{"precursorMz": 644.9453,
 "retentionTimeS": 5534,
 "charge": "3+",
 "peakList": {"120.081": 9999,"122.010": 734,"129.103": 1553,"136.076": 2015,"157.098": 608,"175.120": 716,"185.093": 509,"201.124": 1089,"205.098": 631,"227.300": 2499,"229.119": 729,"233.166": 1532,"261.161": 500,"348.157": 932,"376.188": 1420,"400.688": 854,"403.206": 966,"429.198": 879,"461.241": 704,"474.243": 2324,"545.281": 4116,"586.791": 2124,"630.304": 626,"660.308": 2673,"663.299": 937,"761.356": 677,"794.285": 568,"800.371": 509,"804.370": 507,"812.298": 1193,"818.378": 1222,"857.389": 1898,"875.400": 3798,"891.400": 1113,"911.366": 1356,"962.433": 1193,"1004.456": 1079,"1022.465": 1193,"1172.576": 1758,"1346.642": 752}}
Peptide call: SPYLSDC(mmts)VFGGTDAANNR, 99%
Theoretical neutral mass: 1931.8142 Da; Intensity explained: 72%; Backbone bonds with an ion: 14 of 17; Neutral mass: 1931.814 Da; Residues whose order the peaks leave open: S1-P2, S5-D6
Fragment annotation:
120.081: Imm-F
136.076: Imm-Y
157.098: a2
175.120: y1
185.093: b2
201.124: internal LS
205.098: internal FG
348.157: b3
400.688: y8-H2O^2
403.206: y3
429.198: y9-H2O^2
461.241: b4
474.243: y4
545.281: y5
660.308: y6
663.299: b6
761.356: y7
794.285: b7-H2O
800.371: y8-H2O
812.298: b7
818.378: y8
857.389: y9-H2O
875.400: y9
911.366: b8
1004.456: y10-H2O
1022.465: y10

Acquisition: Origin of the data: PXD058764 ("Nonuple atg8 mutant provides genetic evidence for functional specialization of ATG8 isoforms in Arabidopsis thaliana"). The specimen is from Arabidopsis thaliana. Experimental condition: strain: Col-0; material: seedlings, 7-day-old; extract: streptavidin pull-down of biotinylated proteins, on-bead trypsin digest. Protease used: trypsin. Run on Orbitrap Exploris 480, fragmented with HCD.